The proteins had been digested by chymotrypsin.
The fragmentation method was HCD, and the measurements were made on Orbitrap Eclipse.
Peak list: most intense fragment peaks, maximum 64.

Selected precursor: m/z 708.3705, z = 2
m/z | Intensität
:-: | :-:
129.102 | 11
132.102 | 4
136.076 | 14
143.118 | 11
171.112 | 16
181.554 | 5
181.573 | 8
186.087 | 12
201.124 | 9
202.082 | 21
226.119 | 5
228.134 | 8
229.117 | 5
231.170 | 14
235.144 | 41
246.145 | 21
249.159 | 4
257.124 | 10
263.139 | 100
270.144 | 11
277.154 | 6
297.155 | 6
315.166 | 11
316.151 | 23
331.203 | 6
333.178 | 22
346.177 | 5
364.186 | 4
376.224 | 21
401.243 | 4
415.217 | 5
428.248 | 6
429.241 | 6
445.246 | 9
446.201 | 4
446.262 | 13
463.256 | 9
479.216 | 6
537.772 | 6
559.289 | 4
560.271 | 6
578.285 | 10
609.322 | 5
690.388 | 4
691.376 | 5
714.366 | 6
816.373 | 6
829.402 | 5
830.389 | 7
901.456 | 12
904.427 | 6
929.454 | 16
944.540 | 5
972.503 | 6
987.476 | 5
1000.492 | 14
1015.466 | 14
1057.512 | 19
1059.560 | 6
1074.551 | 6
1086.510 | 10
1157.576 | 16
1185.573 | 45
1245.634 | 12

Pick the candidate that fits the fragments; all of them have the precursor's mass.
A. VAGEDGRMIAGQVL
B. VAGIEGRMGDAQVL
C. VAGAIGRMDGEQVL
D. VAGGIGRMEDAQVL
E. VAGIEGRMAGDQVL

Option A: VAGEDGRMIAGQVL.

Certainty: near certain, 99%
Annotation: 132.102 is y1; 143.118 is a2; 171.112 is b2; 228.134 is b3; 231.170 is y2; 257.124 is internal AGQ; 816.373 is b8; 901.456 is a9; 929.454 is b9; 944.540 is y9; 1000.492 is b10; 1057.512 is b11; 1059.560 is y10; 1157.576 is a12; 1185.573 is b12; 1245.634 is y12